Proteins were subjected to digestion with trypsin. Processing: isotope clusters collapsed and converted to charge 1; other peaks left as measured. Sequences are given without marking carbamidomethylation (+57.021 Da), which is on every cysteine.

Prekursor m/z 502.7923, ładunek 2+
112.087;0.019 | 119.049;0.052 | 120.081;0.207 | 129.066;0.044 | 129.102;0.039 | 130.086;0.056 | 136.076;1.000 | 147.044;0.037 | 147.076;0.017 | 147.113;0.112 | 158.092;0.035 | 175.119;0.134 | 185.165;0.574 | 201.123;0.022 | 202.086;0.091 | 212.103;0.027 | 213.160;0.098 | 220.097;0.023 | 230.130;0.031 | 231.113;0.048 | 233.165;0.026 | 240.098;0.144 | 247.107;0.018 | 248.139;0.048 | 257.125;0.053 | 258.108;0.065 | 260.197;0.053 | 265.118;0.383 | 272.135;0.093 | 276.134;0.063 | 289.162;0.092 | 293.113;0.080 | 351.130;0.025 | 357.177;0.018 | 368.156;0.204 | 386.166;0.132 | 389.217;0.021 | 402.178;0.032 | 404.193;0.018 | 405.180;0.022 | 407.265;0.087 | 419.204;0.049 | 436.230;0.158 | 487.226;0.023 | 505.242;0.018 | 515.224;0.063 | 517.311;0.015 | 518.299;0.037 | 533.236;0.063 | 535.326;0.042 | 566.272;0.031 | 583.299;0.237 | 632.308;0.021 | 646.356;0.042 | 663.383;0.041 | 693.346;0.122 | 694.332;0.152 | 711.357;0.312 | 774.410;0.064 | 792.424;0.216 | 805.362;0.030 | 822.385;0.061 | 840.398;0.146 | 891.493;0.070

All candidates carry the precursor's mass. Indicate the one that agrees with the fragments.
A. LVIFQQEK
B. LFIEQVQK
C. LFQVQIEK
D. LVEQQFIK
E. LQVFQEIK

Final answer: D, LVEQQFIK.

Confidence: confident
Peak labels:
  147.113 y1
  260.197 y2
  407.265 y3
  535.326 y4
  663.383 y5
  792.424 y6
  891.493 y7
  213.160 b2
  129.102 y1-18
  130.086 y1-17
  517.311 y4-18
  518.299 y4-17
  646.356 y5-17
  774.410 y6-18
  185.165 a2
  357.177 internal-VEQ
  368.156 internal-EQQ-18
  386.166 internal-EQQ
  389.217 internal-QFI
  404.193 internal-QQF
  533.236 internal-EQQF
  120.081 immonium F